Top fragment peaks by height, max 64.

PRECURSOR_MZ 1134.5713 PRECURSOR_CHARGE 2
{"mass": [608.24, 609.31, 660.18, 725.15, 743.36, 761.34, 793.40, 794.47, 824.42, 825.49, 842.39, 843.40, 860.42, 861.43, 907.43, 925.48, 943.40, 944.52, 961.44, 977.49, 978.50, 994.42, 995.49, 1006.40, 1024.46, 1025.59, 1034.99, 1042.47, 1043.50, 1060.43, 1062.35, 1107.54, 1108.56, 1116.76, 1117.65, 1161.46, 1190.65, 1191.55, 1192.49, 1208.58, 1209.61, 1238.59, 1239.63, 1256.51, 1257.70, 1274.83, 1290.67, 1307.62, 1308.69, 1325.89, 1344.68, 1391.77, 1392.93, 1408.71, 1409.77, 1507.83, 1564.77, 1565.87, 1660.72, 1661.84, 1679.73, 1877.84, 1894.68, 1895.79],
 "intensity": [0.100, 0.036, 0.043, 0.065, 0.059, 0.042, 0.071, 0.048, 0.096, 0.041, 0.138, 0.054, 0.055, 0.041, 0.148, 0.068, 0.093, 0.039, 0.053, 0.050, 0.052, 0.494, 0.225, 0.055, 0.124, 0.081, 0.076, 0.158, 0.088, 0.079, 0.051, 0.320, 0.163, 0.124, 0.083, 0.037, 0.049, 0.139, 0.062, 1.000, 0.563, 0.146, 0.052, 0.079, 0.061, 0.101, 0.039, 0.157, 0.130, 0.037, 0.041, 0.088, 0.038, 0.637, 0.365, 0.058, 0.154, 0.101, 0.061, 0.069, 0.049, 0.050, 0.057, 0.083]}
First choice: TVSEATDGVTVTLSNGQSFNIK
Certainty: near certain
Elemental formula: C96H158N26O37
Precursor error: -0.0 ppm
Measured neutral mass: 2267.128 Da
Peak assignments:
ion	m/z
y5	608.24
y5 isotope	609.31
b8-H2O	743.36
b8	761.34
y7	793.40
b9-H2O	842.39
b9-H2O isotope	843.40
b9	860.42
y8	907.43
b10-H2O	943.40
b10-H2O isotope	944.52
b10	961.44
y9-NH3	977.49
y9	994.42
y9 isotope	995.49
b11-H2O	1042.47
b11-H2O isotope	1043.50
b11	1060.43
y10	1107.54
y10 isotope	1108.56
b12	1161.46
y11-H2O	1190.65
y11-NH3	1191.55
y11-NH3 isotope	1192.49
y11	1208.58
y11 isotope	1209.61
b13-H2O	1256.51
b13-H2O isotope	1257.70
y12-NH3	1290.67
y12	1307.62
y12 isotope	1308.69
y13-NH3	1391.77
y13-NH3 isotope	1392.93
y13	1408.71
y13 isotope	1409.77
y14	1507.83
y15	1564.77
y15 isotope	1565.87
b17	1660.72
y16-H2O	1661.84
y16	1679.73
b19-NH3	1877.84

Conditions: Peptides were produced with trypsin as the protease. Instrument: LTQ Orbitrap Velos; fragmentation: CID. Fragment tolerance: 0.5 m/z.